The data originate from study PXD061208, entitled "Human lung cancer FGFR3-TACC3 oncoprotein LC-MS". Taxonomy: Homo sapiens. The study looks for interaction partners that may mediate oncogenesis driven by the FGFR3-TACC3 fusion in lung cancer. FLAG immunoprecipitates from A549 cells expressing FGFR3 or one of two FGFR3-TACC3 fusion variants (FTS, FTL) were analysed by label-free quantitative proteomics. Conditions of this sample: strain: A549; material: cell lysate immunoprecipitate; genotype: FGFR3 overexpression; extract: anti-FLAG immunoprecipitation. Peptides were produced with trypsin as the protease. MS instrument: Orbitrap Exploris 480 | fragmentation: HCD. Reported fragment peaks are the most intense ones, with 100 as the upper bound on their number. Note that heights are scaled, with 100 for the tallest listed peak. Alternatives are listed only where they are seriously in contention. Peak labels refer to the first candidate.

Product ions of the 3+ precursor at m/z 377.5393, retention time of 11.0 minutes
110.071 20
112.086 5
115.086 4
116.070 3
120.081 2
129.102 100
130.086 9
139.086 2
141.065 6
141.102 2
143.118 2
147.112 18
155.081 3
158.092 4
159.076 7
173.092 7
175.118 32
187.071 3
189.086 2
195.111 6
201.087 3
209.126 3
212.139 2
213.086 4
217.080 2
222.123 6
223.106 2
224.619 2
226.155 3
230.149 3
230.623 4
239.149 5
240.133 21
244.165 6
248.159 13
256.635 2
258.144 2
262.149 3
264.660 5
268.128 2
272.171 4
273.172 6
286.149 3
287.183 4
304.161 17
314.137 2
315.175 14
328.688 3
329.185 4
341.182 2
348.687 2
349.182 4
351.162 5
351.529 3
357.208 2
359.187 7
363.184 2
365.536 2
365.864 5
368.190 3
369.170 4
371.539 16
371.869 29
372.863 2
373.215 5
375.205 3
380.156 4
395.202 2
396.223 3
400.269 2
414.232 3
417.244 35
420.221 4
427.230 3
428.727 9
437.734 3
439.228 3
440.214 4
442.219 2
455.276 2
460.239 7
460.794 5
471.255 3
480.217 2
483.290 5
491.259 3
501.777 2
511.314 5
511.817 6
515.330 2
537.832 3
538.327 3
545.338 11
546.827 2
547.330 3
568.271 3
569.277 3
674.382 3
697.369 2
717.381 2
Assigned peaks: 175.118 (y1 +R) | 304.161 (y2 +E) | 417.244 (y3 +L) | 209.126 (y3++) | 545.338 (y4 +K) | 273.172 (y4++) | 674.382 (y5 +E) | 373.215 (y6++ +A) | 437.734 (y7++ +E) | 501.777 (y8++ +K) | 414.232 (b7++) | 158.092 (y1-NH3) | 286.149 (y2-H2O) | 264.660 (y4-NH3++) | 328.688 (y5-H2O++) | 329.185 (y5-NH3++) | 428.727 (y7-H2O++) | 239.149 (b2-H2O) | 240.133 (b2-NH3) | 120.081 (b2-H2O++) | 368.190 (b3-H2O) | 439.228 (b4-H2O) | 440.214 (b4-NH3) | 568.271 (b5-H2O) | 348.687 (b6-H2O++) | 349.182 (b6-NH3++) | 371.539 (precursor-H2O+++) | 371.869 (precursor-NH3+++) | 112.086 (imm R-NH3)
Leading candidate: QKEAEKLER [very likely]
Monoisotopic mass: 1129.6091 Da | Precursor mass error: -11.5 ppm | Share of listed intensity explained: 38% | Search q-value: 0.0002 | Organism: Homo sapiens | Order not shown by the fragments: none